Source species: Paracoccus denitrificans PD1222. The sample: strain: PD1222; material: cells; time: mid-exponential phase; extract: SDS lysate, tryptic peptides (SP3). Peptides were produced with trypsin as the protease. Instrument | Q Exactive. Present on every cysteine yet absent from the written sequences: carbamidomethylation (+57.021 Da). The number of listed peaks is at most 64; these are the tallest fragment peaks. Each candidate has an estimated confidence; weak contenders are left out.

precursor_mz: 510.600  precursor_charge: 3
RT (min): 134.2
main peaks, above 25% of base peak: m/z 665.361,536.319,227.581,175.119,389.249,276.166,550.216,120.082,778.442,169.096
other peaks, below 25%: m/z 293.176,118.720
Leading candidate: EPDPEALLEFLTR (prob. 99%)
Mods: none
Monoisotopic mass: 1528.7773 Da
Protein match: DNA polymerase I (polA, A1B356)
Organism: Paracoccus denitrificans
Residues whose order the peaks leave open: E1-L7
Fragment ions: {"120.082": "F immonium", "175.119": "y1", "276.166": "y2", "389.249": "y3", "536.319": "y4", "550.216": "b5-H2O", "665.361": "y5", "778.442": "y6"}